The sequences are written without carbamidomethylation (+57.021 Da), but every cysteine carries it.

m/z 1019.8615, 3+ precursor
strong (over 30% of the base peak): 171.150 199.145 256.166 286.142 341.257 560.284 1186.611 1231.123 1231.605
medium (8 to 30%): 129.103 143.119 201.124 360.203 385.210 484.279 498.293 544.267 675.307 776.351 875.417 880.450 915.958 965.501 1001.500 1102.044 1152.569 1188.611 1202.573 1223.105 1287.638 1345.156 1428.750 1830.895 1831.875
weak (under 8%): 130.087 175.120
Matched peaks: {"y1+ +R": 175.120, "y3+ +GQ": 360.203, "y5+ +AE": 560.284, "y6+ +N[Deamidated]": 675.307, "y7+ +T": 776.351, "y8+ +V": 875.417, "y11+ +PTI": 1186.611, "y14+ +GGK": 1428.750, "y17++ +AME": 880.450, "y18+ +A": 1830.895, "y18++": 915.958, "y19++ +V": 965.501, "y24++": 1202.573, "y25++ +G": 1231.123, "y26++ +L": 1287.638, "y27++ +D": 1345.156, "b2+ +VV": 199.145, "b3+ +G": 256.166, "b5+ +ID": 484.279, "a2+": 171.150, "internal-VT": 201.124, "internal-GID": 286.142, "internal-VGID": 385.210}
Candidate sequences:
  VVGIDLGTTNSAVAAMEGGKPTIVTN[Deamidated]AEGQR (almost certain, 99%)
Elemental formula: C128H217N37O47S; Theoretical neutral mass: 3056.5448 Da; Bonds covered: 17 of 30; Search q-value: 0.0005; Precursor neutral mass: 3056.563 Da; Order not shown by the fragments: T8-A12, A15-E17, G18-K20, P21-I23, A27-E28, G29-Q30

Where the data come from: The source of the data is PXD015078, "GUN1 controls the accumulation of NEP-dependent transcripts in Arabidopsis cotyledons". The sample analysed here came from Arabidopsis thaliana. Sample conditions: strain: Col-0; genotype: wild type; material: seedlings (cotyledons); treatment: lincomycin; time: 6 days after sowing; extract: soluble protein fraction. Enzyme used for proteolysis: trypsin. The instrument used was Q Exactive.